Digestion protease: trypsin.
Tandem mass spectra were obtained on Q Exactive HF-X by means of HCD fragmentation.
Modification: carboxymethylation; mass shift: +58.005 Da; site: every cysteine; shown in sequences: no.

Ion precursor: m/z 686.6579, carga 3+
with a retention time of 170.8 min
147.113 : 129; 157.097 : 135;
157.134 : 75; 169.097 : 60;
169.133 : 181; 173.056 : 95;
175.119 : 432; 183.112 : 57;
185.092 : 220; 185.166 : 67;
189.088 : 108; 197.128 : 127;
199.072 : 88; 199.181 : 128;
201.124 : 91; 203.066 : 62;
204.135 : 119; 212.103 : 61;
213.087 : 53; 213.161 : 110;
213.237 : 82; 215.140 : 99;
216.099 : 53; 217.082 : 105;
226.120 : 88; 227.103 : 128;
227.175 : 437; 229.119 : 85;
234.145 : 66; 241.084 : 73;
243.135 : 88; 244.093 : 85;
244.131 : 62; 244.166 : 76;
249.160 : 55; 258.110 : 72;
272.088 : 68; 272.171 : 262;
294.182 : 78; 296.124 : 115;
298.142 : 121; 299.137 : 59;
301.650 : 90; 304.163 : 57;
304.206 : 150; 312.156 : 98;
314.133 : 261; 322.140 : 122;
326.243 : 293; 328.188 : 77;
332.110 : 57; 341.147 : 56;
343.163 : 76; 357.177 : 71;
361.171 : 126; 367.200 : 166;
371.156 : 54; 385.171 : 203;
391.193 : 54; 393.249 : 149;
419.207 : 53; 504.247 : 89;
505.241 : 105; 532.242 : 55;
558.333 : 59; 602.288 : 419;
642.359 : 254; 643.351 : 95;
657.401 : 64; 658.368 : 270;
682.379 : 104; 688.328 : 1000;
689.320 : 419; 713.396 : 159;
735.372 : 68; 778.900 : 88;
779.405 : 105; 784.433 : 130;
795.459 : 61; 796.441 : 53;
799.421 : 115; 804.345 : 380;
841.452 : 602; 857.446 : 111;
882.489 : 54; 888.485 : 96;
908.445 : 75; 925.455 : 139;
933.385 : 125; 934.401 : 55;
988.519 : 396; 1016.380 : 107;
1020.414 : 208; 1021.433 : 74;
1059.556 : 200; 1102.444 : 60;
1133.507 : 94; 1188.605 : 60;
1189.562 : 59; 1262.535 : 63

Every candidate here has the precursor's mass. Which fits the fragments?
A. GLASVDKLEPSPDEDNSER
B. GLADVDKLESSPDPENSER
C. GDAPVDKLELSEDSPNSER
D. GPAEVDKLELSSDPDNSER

Option C. Looking at matched b and y ions, we get 4 for A, 5 for B, 17 for C and 5 for D.

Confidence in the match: almost certain, 99%
Ions assigned:
| m/z | ion |
|---|---|
| 688.328 | y12++ |
| 175.119 | y1+ |
| 689.320 | y6+ |
| 602.288 | y5+ |
| 804.345 | y7+ |
| 1020.414 | y9+ |
| 925.455 | b9+ |
| 933.385 | y8+ |
| 779.405 | b8-NH3+ |
| 505.241 | y4+ |
| 682.379 | PVDKLE internal |
| 312.156 | PVD internal |
| 173.056 | b2+ |
| 1133.507 | y10+ |
| 301.650 | y5++ |
| 244.093 | b3+ |
| 908.445 | b9-NH3+ |
| 1262.535 | y11+ |
| 299.137 | SPN internal |
| 332.110 | SED internal |
| 304.163 | y2+ |
| 341.147 | b4+ |
| 391.193 | y3+ |
| 216.099 | a3+ |
Likely also present: SPEAFGAAPLQER (2+), giving b2+ 185.092, b3+ 314.133, b4+ 385.171, b5+ 532.242, y5+ 642.359, y6+ 713.396, y7+ 784.433, y8+ 841.452, y9+ 988.519, y10+ 1059.556, y11+ 1188.605